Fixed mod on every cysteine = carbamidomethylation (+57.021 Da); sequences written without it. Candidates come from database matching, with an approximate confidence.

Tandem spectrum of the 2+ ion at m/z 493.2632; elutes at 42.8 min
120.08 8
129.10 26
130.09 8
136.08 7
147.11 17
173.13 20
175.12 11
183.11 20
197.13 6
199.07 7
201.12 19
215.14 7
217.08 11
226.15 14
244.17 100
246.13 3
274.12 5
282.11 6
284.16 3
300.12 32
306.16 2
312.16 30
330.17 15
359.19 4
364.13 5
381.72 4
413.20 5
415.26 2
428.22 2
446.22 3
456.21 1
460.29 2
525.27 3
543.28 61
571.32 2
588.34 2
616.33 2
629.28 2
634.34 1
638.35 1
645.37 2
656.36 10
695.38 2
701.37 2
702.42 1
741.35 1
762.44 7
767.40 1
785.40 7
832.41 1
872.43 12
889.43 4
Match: LSEIPSDPK
Reliability: 99%
Competing matches: none in contention
Theoretical neutral mass: 984.5128 Da
Protein match: Dedicator of cytokinesis protein 7 (DOCK7, Q96N67)
Organism: Homo sapiens
Observed mass: 984.512 Da
Peptide ends: one end was not made by the enzyme
Stretches of unproven order: none
Assignments: 147.11 y1, 244.17 y2, 359.19 y3, 446.22 y4, 543.28 y5, 656.36 y6, 785.40 y7, 872.43 y8, 201.12 b2, 330.17 b3, 129.10 y1-H2O, 130.09 y1-NH3, 226.15 y2-H2O, 428.22 y4-H2O, 525.27 y5-H2O, 638.35 y6-H2O, 767.40 y7-H2O, 183.11 b2-H2O, 312.16 b3-H2O, 173.13 a2, 199.07 int SE-H2O, 217.08 int SE, 282.11 int PSD-H2O, 300.12 int PSD, 413.20 int IPSD

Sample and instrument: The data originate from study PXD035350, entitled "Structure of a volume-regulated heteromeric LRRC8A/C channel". The study's record names Homo sapiens and Mus musculus. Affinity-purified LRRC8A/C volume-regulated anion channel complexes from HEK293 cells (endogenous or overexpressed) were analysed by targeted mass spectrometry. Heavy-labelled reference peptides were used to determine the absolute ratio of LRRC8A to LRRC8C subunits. Peptides were produced with trypsin as the protease. Source instrument: Orbitrap Exploris 480.